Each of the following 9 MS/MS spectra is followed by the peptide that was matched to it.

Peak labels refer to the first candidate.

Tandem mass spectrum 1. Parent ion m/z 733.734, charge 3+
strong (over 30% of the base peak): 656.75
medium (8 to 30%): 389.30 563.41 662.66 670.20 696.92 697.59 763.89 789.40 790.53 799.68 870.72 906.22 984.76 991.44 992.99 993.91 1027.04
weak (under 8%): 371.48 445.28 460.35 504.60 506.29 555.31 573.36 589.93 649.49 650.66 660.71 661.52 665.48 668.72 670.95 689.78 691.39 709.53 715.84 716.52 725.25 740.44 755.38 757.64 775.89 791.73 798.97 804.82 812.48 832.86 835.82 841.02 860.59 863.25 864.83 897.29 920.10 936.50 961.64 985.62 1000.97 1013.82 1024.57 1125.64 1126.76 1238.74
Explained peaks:
- 389.30: y4
- 460.35: y5
- 573.36: y6
- 789.40: y8
- 860.59: y9
- 961.64: y10
- 992.99: y20(2+)
- 1125.64: b11
- 563.41: b11(2+)
- 1238.74: b12
- 870.72: b17(2+)
- 906.22: b18(2+)
- 991.44: b20(2+)
- 1027.04: b21(2+)
- 696.92: b14-H2O(2+)
- 670.20: b13(2+) or y7-H2O
- 790.53: y8+i
- 1126.76: b11+i
Top candidate: TIPGITTDNIVITATDIAGNAK
Probability: 90%
Next best: none

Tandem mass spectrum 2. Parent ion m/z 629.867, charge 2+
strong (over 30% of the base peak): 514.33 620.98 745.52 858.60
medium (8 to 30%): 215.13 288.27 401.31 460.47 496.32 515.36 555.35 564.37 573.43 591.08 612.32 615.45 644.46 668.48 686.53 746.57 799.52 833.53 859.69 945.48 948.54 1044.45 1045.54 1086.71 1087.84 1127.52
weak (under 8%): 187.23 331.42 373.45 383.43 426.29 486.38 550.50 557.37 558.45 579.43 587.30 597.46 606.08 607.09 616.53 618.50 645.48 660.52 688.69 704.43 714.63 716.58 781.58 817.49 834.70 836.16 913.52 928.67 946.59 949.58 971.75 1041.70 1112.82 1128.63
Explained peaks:
- 331.42: y3
- 460.47: y4
- 573.43: y5
- 644.46: y6
- 745.52: y7
- 858.60: y8
- 971.75: y9
- 1086.71: y10
- 579.43: y11(2+)
- 288.27: b3
- 401.31: b4
- 514.33: b5
- 615.45: b6
- 686.53: b7
- 799.52: b8
- 928.67: b9
- 1041.70: b10
- 1112.82: b11
- 555.35: y5-H2O
- 496.32: b5-H2O
- 597.46: b6-H2O
- 668.48: b7-H2O
- 781.58: b8-H2O
- 620.98: p-H2O(2+)
- 515.36: b5+i
- 616.53: b6+i
- 645.48: y6+i
- 746.57: y7+i
- 859.69: y8+i
- 1087.84: y10+i
Top candidate: TADLLTAIELAK
Probability: 99%
Next best: none

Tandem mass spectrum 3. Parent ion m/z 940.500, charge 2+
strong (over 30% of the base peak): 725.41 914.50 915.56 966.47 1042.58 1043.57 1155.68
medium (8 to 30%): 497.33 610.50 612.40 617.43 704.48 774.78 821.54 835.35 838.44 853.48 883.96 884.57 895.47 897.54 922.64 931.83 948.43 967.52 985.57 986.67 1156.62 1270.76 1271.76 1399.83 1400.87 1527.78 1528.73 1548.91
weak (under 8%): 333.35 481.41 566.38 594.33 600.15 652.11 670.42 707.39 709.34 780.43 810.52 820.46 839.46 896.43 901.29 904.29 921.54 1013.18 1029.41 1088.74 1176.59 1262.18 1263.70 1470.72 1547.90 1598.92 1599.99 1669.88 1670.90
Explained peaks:
- 333.35: y2
- 617.43: y5
- 704.48: y6
- 914.50: y8
- 985.57: y9
- 1042.58: y10
- 1155.68: y11
- 1270.76: y12
- 1399.83: y13
- 1470.72: y14
- 1527.78: y15
- 1598.92: y16
- 1669.88: y17
- 835.35: y17(2+)
- 883.96: y18(2+)
- 481.41: b6
- 610.50: b7
- 725.41: b8
- 838.44: b9
- 895.47: b10
- 966.47: b11
- 1176.59: b13
- 1263.70: b14
- 1547.90: b17
- 897.54: y8-NH3
- 707.39: b8-H2O
- 820.46: b9-H2O
- 948.43: b11-H2O
- 810.52: a9
- 931.83: p-H2O(2+)
- 839.46: b9+i
- 915.56: y8+i
- 986.67: y9+i
- 1043.57: y10+i
- 1156.62: y11+i
- 1271.76: y12+i
- 1400.87: y13+i
- 1528.73: y15+i
- 1599.99: y16+i
- 1670.90: y17+i
Top candidate: LPAAGAEDIGAPLSGNIWK
Probability: 99%
Next best: none

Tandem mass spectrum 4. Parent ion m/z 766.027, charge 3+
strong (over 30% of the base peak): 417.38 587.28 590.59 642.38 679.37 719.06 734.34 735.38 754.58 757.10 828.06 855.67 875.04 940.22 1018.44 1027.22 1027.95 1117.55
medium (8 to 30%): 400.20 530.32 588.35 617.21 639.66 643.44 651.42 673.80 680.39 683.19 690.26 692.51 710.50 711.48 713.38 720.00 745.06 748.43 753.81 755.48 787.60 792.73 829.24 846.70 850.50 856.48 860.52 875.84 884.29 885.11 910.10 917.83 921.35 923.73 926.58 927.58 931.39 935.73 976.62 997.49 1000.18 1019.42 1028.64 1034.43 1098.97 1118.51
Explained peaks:
- 417.38: y3
- 530.32: y4
- 587.28: y5
- 734.34: y6
- 590.59: y10(2+)
- 690.26: y12(2+)
- 719.06: y13(2+)
- 828.06: y15(2+)
- 1027.22: y19(2+)
- 642.38: b6
- 713.38: b7
- 860.52: b8
- 1018.44: b10
- 1117.55: b11
- 855.67: b16(2+)
- 940.22: b18(2+)
- 997.49: b19(2+)
- 875.04: b17-H2O(2+)
- 400.20: y3-NH3 or a4
- 884.29: y16(2+) or b17(2+)
- 588.35: y5+i
- 643.44: b6+i
- 1019.42: b10+i
- 1118.51: b11+i
Top candidate: GWPSTLAM(+15.99)GTVTDNDFGLNQR
Probability: 99%
Next best: none

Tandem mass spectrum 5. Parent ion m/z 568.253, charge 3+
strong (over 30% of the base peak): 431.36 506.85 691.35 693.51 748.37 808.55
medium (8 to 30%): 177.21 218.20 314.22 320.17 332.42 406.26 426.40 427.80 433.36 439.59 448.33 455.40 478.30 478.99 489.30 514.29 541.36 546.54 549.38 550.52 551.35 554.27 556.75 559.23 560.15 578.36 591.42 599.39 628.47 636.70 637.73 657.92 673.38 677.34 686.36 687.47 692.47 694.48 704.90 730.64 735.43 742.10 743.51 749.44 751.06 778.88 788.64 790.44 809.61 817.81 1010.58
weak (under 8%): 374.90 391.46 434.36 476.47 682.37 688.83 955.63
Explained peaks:
- 218.20: y2
- 332.42: y3
- 431.36: y4
- 693.51: y6
- 808.55: y7
- 955.63: y8
- 478.30: y8(2+)
- 506.85: y9(2+)
- 751.06: y13(2+)
- 691.35: b6
- 748.37: b7
- 374.90: b7(2+)
- 448.33: b8(2+)
- 1010.58: b9
- 686.36: b12(2+)
- 743.51: b13(2+)
- 778.88: b14(2+)
- 673.38: b6-H2O
- 578.36: y5 or b5
- 692.47: b6+i
- 694.48: y6+i
- 749.44: b7+i
- 809.61: y7+i
Top candidate: AMMDEIGFDDFVNAK
Probability: 99%
Next best: none

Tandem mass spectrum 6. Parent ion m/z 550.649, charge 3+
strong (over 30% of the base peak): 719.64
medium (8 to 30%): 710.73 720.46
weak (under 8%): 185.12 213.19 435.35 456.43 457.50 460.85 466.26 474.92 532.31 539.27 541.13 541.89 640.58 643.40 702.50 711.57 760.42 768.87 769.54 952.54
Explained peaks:
- 702.50: y6
- 719.64: y13(2+)
- 768.87: y14(2+)
- 213.19: b2
- 710.73: y13-H2O(2+)
- 643.40: b12-H2O(2+)
- 185.12: a2
- 456.43: a5
Top candidate: IVGTIHNNVNQITVK
Probability: 90%
Next best: none

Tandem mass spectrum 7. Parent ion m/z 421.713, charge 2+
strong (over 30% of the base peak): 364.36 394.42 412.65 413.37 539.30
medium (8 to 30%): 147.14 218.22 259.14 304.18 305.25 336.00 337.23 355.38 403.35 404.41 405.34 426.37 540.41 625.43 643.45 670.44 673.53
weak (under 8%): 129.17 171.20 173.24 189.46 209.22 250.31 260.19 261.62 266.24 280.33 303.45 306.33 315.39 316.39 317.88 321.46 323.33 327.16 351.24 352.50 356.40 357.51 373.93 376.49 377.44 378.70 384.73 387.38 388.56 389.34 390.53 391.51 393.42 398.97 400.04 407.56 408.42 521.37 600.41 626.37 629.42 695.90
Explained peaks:
- 147.14: y1
- 218.22: y2
- 355.38: y3
- 426.37: y4
- 539.30: y5
- 670.44: y6
- 336.00: y6(2+)
- 364.36: y7(2+)
- 173.24: b2
- 304.18: b3
- 625.43: b6
- 129.17: y1-H2O
- 412.65: p-H2O(2+)
- 356.40: y3+i
- 540.41: y5+i
- 626.37: b6+i
Top candidate: DGMIAHAK
Probability: 99%
Next best: none

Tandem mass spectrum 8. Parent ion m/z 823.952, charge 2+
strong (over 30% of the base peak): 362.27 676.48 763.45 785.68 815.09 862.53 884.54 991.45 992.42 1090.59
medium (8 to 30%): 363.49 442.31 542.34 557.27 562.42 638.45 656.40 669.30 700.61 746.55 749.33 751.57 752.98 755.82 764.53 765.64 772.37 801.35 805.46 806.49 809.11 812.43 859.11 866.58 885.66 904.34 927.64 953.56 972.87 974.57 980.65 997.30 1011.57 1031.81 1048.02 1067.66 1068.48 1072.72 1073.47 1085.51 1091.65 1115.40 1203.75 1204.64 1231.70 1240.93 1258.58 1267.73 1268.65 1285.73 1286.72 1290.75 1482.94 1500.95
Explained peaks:
- 362.27: y3
- 562.42: y5
- 676.48: y6
- 763.45: y7
- 862.53: y8
- 991.45: y9
- 1090.59: y10
- 1203.75: y11
- 1290.75: y12
- 557.27: b6
- 656.40: b7
- 785.68: b8
- 884.54: b9
- 1085.51: b11
- 1285.73: b13
- 1500.95: b15
- 974.57: y9-NH3
- 638.45: b7-H2O
- 866.58: b9-H2O
- 953.56: b10-H2O
- 1067.66: b11-H2O
- 1267.73: b13-H2O
- 815.09: p-H2O(2+)
- 764.53: y7+i
- 885.66: b9+i
- 992.42: y9+i
- 1091.65: y10+i
- 1268.65: b13-H2O+i
- 1286.72: b13+i
Top candidate: ITAASLVEVSNSISQK
Probability: 99%
Next best: none

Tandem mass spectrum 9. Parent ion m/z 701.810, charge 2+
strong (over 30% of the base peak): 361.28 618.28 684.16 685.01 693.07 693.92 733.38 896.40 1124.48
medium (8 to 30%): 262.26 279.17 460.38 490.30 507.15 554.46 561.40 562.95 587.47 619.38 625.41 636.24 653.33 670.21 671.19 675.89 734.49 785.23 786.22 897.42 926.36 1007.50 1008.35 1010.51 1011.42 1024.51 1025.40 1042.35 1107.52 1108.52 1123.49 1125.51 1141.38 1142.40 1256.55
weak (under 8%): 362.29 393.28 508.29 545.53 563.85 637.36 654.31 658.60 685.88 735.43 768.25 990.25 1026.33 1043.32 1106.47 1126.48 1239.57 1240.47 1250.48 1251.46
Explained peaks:
- 361.28: y3
- 460.38: y4
- 561.40: y5
- 618.28: y6
- 733.38: y7
- 896.40: y8
- 1010.51: y9
- 1124.48: y10
- 562.95: y10(2+)
- 279.17: b2
- 507.15: b4
- 670.21: b5
- 785.23: b6
- 1042.35: b9
- 1141.38: b10
- 1256.55: b11
- 1106.47: y10-H2O
- 653.33: b5-NH3
- 768.25: b6-NH3
- 926.36: b8-NH3
- 1025.40: b9-NH3
- 1123.49: b10-H2O
- 693.07: p-H2O(2+)
- 362.29: y3+i
- 508.29: b4+i
- 619.38: y6+i
- 654.31: b5-NH3+i
- 671.19: b5+i
- 734.49: y7+i
- 786.22: b6+i
- 897.42: y8+i
- 1011.42: y9+i
- 1026.33: b9-NH3+i
- 1043.32: b9+i
- 1125.51: y10+i
- 1142.40: b10+i
Top candidate: YDNNYDGTVVDK
Probability: 99%
Next best: none

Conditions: The study covers Bathymodiolus thermophilus and Bathymodiolus azoricus. Sample details: material: gill tissue. Protease: trypsin. Expect fragment mass errors of up to 0.5 m/z.